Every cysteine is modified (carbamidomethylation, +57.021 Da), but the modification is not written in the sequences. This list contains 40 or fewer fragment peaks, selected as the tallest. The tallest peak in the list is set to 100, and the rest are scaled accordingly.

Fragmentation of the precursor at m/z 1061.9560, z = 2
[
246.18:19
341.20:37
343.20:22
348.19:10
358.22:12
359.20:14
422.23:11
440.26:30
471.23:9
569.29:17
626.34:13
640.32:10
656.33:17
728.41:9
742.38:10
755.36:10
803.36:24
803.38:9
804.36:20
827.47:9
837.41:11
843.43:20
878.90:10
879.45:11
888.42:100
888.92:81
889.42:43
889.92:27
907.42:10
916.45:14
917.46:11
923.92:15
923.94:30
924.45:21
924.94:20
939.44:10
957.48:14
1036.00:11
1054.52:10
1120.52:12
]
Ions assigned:
ion	m/z
y3	341.20
y4	440.26
y5	626.34
y8	957.48
y9	1120.52
y16(2+)	923.94
b3	348.19
b7	803.36
b8	916.45
y4-H2O	422.23
y8-H2O	939.44
y15(2+) or a8	888.42
Candidate: FEAPDENISYDDTWVGQH - 0.99
PTMs: none
Elemental formula: C94H127N23O34
Calculated mass: 2121.8916 Da
Precursor mass error: +2.8 ppm
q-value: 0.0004
Source protein: Probable metabolite transport protein YBR241C (YBR241C, P38142)

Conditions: The sample under study is from Saccharomyces cerevisiae. Vacuoles isolated from stationary-phase yeast cells; label-free LC-MS/MS acquired on Orbitrap Eclipse and timsTOF Pro for cross-validation. Sample details: strain: BY4741; material: isolated vacuoles; genotype: wild type; time: stationary phase. The digesting enzyme was trypsin. Fragment masses are of low resolution, good to about 0.5 m/z.